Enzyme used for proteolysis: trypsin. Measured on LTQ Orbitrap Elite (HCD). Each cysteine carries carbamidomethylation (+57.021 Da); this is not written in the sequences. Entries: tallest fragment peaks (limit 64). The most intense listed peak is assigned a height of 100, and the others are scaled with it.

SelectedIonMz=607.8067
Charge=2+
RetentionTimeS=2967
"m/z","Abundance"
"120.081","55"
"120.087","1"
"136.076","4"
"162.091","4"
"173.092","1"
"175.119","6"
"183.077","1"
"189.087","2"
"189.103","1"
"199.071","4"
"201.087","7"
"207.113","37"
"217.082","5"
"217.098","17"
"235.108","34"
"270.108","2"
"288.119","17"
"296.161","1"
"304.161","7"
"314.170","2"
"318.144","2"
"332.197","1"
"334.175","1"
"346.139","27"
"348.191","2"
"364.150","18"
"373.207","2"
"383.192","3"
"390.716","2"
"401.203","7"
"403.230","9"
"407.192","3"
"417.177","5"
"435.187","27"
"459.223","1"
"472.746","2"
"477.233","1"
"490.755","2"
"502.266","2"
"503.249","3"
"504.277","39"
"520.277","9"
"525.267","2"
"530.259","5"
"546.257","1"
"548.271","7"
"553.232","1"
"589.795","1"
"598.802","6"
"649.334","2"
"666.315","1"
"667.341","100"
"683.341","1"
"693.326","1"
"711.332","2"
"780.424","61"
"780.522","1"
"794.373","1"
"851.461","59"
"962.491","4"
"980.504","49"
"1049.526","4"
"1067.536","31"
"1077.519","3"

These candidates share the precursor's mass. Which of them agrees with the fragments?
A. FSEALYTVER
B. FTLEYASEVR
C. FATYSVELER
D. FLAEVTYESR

FSEALYTVER, choice A. Matching the b and y ions to the spectrum gives 17 for A, 3 for B, 3 for C and 3 for D.

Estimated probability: 99%
Annotation:
mz,ion
120.081,immonium F
136.076,immonium Y
173.092,internal EA-28
175.119,y1
183.077,internal EA-18
189.087,internal SE-28
199.071,internal SE-18
201.087,internal EA
207.113,a2
217.082,internal SE
217.098,b2-18
235.108,b2
270.108,internal SEA-18
288.119,internal SEA
296.161,internal EAL-18
304.161,y2
314.170,internal EAL
334.175,y5^2+
346.139,b3-18
348.191,internal ALY
364.150,b3
390.716,y6^2+
401.203,internal SEAL
403.230,y3
407.192,a4
417.177,b4-18
435.187,b4
477.233,internal EALY
490.755,y8^2+
504.277,y4
520.277,a5
525.267,y9-18^2+
530.259,b5-18
548.271,b5
598.802,parent-18^2+
649.334,y5-18
667.341,y5
683.341,a6
693.326,b6-18
711.332,b6
780.424,y6
794.373,b7-18
851.461,y7
962.491,y8-18
980.504,y8
1049.526,y9-18
1067.536,y9